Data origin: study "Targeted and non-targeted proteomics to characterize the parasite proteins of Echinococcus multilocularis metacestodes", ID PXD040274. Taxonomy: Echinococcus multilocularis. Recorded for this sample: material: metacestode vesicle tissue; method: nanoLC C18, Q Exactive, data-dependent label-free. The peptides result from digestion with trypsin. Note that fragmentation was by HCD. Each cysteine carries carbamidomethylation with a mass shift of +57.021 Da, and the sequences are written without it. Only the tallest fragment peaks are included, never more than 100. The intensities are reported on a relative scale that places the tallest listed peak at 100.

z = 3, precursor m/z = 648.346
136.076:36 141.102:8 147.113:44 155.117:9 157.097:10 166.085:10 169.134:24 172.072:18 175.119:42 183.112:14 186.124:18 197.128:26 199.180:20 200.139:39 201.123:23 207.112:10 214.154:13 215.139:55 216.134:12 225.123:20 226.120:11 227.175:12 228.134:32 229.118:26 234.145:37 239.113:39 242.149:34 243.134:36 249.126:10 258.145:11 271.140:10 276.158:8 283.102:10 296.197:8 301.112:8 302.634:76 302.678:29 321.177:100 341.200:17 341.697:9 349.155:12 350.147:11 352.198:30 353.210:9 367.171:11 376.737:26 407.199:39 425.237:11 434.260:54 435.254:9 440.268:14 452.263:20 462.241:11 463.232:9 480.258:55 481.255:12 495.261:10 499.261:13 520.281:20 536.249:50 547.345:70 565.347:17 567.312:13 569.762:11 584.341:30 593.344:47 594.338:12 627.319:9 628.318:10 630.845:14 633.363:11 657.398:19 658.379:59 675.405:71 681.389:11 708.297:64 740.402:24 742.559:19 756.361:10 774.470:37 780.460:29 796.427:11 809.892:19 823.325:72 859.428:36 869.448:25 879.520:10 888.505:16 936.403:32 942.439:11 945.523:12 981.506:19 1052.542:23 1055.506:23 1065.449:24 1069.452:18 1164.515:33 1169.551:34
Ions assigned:
147.113  y1 +K
234.145  y2 +S
321.177  y3 +S
434.260  y4 +L
547.345  y5 +L
675.405  y6 +Q
774.470  y7 +V
888.505  y8 +N
945.523  y9 +G
242.149  b2 +IQ
480.258  b4 +TH
593.344  b5 +I
740.402  b6 +F
869.448  b7 +E
1055.506  b9 +EG
1169.551  b10 +N
216.134  y2-18
657.398  y6-18
658.379  y6-17
225.123  b2-17
462.241  b4-18
463.232  b4-17
214.154  a2
452.263  a4
565.347  a5
271.140  int(GNV)
283.102  int(EGN-18)
301.112  int(EGN)
352.198  int(THI)
367.171  int(QTH)
Matches:
1. IQTHIFEEGNVQLLSSK 99%
Modified residues: none
Elemental formula: C86H139N23O28
Calculated mass: 1942.0160 Da
Intensity explained: 39%
Bonds covered: 14 of 16
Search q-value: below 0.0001
Source protein: F-actin-capping protein subunit alpha (EmuJ_000989000, A0A068YFS1)
Location: 199-215
Organism: Echinococcus multilocularis
Observed mass: 1942.016 Da
Order not shown by the fragments: I1-Q2, T3-H4
Further peaks fit a co-eluting peptide: IKVENPVVELDGDEMTR (3+, m/z 648.66): y1 175.119, y4 536.249, b5 584.341, b6 681.389, y6 708.297, b7 780.460, y7 823.325, y8 936.403, y9 1065.449, y10 1164.515